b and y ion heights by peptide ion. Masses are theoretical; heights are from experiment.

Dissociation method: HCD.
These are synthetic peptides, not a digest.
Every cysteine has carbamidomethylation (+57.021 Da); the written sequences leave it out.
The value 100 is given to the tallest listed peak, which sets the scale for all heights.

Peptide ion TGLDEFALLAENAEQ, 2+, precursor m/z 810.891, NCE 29
147.08/100 y1
159.08/3 b2
272.16/4 b3
276.12/30 y2
347.16/13 y3
387.19/15 b4
461.20/15 y4
516.23/12 b5
590.24/13 y5
661.28/33 y6
663.30/10 b6
734.34/32 b7
774.36/24 y7
847.42/44 b8
887.45/8 y8
958.48/2 y9
960.50/23 b9
1031.54/12 b10
1160.58/6 b11
1274.63/3 b12
1345.66/12 b13
1474.71/2 b14

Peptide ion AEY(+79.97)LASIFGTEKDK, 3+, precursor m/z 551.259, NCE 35
147.11/26 y1
201.09/24 b2
262.14/19 y2
310.67/4 y5++
339.18/6 y6++
390.23/25 y3
412.71/16 y7++
444.12/77 b3
519.28/17 y4
557.20/44 b4
620.33/22 y5
628.24/22 b5
677.35/100 y6
715.27/19 b6
824.41/74 y7
937.50/5 y8
1024.53/6 y9

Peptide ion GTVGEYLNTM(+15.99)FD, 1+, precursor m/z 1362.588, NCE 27
428.15/80 y3
444.21/32 b5
529.20/71 y4
607.27/63 b6
643.24/94 y5
720.36/72 b7
756.32/100 y6
834.40/60 b8
919.39/66 y7
935.45/65 b9
1082.48/35 b10
1105.45/29 y9
1204.52/11 y10
1229.55/18 b11

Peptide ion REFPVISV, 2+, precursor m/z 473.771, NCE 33
118.09/22 y1
205.12/64 y2
265.64/9 b4++
286.15/3 b2
318.20/2 y3
433.22/37 b3
530.27/4 b4
629.34/100 b5
742.42/41 b6
829.46/8 b7

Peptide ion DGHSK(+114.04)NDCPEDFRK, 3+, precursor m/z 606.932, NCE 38
310.11/25 b3
320.15/7 b5++
396.21/22 y6++
397.15/12 b4
434.68/6 b7++
450.28/62 y3
565.31/22 y4
639.28/10 b5
694.35/31 y5
791.40/100 y6
868.35/11 b7
951.44/14 y7
1028.39/6 b8
1066.46/7 y8
1180.51/6 y9

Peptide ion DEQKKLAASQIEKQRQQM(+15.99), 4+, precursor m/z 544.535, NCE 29
166.05/100 y1
245.08/50 b2
644.35/50 y16+++
646.32/100 y10++
670.70/50 b17+++
671.35/50 b12++
681.84/100 y11++
717.36/100 y12++

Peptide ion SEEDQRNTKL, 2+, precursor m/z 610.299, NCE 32
217.08/100 b2
260.20/34 y2
346.12/15 b3
380.23/12 y6++
502.26/28 y8++
544.75/13 b9++
566.78/19 y9++
631.39/16 y5
759.45/42 y6
859.35/31 b7
874.47/29 y7
960.40/61 b8
1003.52/42 y8

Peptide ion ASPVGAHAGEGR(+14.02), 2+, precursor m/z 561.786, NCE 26
246.16/4 y2
355.20/1 b4
384.69/9 y8++
412.22/1 b5
432.22/2 y4
434.23/1 y9++
482.75/100 y10++
483.26/31 b6
503.26/7 y5
526.27/9 y11++
620.32/1 b7
640.32/11 y6
711.35/2 y7
768.37/17 y8
867.44/5 y9
877.42/3 b10
964.50/4 y10

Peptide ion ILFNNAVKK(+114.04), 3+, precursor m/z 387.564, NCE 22
227.18/75 b2
261.16/35 y1
337.20/5 y5++
374.24/2 b3
389.25/35 y2
394.22/16 y6++
467.76/100 y7++
488.32/49 y3
524.30/68 y8++
559.36/38 y4
602.33/13 b5
673.40/68 y5
787.44/51 y6
934.51/7 y7